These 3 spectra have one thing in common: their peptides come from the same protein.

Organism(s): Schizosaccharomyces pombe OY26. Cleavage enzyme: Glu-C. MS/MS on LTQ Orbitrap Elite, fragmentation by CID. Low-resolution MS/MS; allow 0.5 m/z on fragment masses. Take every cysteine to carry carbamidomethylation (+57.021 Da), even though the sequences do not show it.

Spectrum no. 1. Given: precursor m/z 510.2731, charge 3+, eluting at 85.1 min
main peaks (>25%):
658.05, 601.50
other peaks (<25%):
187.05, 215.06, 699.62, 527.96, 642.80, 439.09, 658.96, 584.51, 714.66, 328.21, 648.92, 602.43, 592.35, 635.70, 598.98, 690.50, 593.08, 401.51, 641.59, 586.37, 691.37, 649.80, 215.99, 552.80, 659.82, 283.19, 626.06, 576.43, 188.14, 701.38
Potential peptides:
1. TLIPFQKDFYKE	0.99
Explained peaks:
  658.05 y10++
  601.50 y9++
  187.05 a2
  215.06 b2
  714.66 y11++
  328.21 b3
  648.92 y10-H2O++
  592.35 y9-H2O++

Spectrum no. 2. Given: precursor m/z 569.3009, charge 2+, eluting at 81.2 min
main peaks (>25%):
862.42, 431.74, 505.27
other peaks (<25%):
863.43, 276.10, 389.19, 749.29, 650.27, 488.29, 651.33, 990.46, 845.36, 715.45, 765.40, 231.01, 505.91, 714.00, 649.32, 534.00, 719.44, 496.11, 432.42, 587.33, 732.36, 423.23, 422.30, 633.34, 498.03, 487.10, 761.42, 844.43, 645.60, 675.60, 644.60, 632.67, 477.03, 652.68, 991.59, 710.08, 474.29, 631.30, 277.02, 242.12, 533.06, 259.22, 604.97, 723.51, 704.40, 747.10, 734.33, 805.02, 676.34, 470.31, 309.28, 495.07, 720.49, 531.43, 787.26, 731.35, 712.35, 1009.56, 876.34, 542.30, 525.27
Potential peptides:
1. AGFPNYVLKE	0.99
Explained peaks:
  862.42 y7
  431.74 y7++
  505.27 y8++
  863.43 y7 13C
  276.10 b3 or y2
  389.19 y3
  749.29 b7
  650.27 b6
  488.29 y4
  990.46 b9
  765.40 y6
  732.36 b7-NH3
  487.10 b5
  991.59 b9 13C
  731.35 b7-H2O
  1009.56 y8

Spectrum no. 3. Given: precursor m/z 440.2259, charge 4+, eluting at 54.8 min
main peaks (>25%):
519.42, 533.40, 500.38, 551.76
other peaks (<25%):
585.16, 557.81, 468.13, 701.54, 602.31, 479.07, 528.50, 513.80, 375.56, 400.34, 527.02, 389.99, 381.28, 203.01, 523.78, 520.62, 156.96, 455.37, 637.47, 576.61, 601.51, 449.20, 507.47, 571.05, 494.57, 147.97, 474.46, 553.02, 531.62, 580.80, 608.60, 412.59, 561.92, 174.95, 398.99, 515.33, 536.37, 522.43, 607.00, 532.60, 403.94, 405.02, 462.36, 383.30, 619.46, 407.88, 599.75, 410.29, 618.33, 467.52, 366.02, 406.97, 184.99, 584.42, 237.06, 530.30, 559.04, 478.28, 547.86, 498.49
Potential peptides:
1. SDGPGANLVKKDWKNE	0.99
Explained peaks:
  519.42 y14+++
  500.38 y13+++
  551.76 y15-H2O+++
  557.81 y15+++
  468.13 y12+++ or b6-NH3
  701.54 y12++
  203.01 b2
  523.78 y8++
  637.47 y10++
  147.97 y1

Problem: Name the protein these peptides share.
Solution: ATP-dependent RNA helicase dbp2 (dbp2, P24782).

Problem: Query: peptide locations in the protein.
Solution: SDGPGANLVKKDWKNE (62-77), TLIPFQKDFYKE (78-89), AGFPNYVLKE (127-136).

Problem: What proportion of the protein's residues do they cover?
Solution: The peptides include 38 of the 550 residues of the protein (7%).